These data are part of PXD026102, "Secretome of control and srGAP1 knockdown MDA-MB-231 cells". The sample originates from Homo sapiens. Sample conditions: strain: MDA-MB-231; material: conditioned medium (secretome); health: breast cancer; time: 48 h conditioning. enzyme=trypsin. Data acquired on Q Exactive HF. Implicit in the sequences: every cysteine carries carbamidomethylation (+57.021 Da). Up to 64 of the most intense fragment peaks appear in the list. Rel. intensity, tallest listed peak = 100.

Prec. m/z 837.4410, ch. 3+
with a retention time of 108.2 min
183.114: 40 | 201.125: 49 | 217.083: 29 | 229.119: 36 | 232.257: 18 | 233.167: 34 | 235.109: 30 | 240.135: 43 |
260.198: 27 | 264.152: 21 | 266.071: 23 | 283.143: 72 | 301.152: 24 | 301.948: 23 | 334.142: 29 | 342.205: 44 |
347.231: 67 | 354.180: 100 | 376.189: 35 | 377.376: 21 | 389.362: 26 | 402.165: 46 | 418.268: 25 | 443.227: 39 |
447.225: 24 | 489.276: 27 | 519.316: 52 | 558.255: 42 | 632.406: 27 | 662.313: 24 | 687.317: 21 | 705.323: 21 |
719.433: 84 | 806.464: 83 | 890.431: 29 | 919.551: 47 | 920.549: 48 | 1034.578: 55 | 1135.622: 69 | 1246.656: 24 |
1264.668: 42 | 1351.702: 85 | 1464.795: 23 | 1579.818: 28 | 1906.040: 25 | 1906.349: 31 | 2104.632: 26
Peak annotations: b4-H2O 354.18, y13 1351.70, y7 719.43, y8 806.46, b3-H2O 283.14, y11 1135.62, y3 347.23, y10 1034.58, y5 519.32, y4-NH3^2+ 201.13, y9 iso1 920.55, y9 919.55, internal LLD 342.21, b6 558.26, y12 1264.67, b5 443.23, internal LD 229.12, internal DFL 376.19, internal ADF 334.14, internal SE 217.08, y15 1579.82, internal DFLL 489.28, y2 260.20, y6 632.41, y4 418.27, y12-H2O 1246.66, b3 301.15, internal ADFL 447.23, y14 1464.80, b7 705.32, b7-H2O 687.32
Best hit: (carb)-LGSAADFLLDISETDLSSLTASIK
Probability: 90%
Formula: C109H180N26O41
Share of listed intensity explained: 75%
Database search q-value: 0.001
Taxon: Homo sapiens
Observed mass: 2509.301 Da
Stretches of unproven order: L1-S3, I23-K24